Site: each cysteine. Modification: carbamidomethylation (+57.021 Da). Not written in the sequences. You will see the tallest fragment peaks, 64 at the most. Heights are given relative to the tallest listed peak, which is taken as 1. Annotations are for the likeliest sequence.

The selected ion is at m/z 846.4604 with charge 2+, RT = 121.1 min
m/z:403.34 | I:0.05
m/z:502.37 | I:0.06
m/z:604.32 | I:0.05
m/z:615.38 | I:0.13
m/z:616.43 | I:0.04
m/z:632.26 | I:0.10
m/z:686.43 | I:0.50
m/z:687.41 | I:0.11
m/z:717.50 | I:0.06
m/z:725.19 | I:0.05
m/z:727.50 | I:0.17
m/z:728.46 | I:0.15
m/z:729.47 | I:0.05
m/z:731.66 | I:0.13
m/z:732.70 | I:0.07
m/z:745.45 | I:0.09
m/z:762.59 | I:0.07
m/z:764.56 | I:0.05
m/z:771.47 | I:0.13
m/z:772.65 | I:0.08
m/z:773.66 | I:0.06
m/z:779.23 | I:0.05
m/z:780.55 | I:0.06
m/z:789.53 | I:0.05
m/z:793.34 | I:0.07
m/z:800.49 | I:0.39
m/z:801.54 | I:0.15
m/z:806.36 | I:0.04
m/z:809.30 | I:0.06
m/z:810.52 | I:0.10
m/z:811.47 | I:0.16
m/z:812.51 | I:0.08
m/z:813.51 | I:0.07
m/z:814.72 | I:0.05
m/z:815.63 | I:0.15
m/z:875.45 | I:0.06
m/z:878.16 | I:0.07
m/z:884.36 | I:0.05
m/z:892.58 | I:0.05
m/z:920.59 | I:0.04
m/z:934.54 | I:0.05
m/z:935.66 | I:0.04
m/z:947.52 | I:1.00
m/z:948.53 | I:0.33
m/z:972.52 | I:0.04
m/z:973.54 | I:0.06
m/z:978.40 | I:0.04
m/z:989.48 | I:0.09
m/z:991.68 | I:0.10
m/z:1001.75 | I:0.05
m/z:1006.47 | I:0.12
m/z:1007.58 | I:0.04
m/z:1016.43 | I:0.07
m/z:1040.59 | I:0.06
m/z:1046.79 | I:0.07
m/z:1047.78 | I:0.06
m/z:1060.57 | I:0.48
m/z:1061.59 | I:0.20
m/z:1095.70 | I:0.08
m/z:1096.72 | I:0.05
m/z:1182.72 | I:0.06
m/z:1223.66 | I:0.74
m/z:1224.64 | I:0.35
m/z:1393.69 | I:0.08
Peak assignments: 403.34 [y3], 502.37 [y4], 686.43 [y6], 800.49 [y7], 947.52 [y8], 1060.57 [y9], 1223.66 [y10], 1393.69 [y12], 632.26 [b6], 745.45 [b7], 892.58 [b8], 1006.47 [b9], 615.38 [b6-NH3], 727.50 [b7-H2O], 875.45 [b8-NH3], 989.48 [b9-NH3], 604.32 [a6], 717.50 [a7], 616.43 [b6-NH3 isotope], 687.41 [y6 isotope], 801.54 [y7 isotope], 948.53 [y8 isotope], 1007.58 [b9 isotope], 1061.59 [y9 isotope], 1224.64 [y10 isotope]
Best hit: INAGIYIFNPSVLDR
Match confidence: 0.99
Theoretical neutral mass: 1690.9043 Da
Protein match: Mannose-1-phosphate guanylyltransferase catalytic subunit beta (Gmppb, Q7JZB4)
Measured neutral mass: 1690.906 Da

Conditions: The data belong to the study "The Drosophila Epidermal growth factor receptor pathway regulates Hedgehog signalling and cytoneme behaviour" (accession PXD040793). Material from Drosophila melanogaster was analysed. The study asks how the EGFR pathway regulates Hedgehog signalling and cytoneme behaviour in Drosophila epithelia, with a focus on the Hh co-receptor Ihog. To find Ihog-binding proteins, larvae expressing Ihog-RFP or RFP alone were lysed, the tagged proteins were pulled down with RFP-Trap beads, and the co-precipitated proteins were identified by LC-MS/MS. Experimental condition: material: whole larvae; genotype: act-Gal4, Gal80ts > UAS-Ihog-RFP; treatment: RFP-Trap pull-down of Ihog-RFP; time: 18 h transgene expression; extract: RFP-Trap immunoprecipitate. The proteins had been digested by trypsin. Instrument and fragmentation method: LTQ Orbitrap Velos, CID. Fragment tolerance: 0.5 m/z.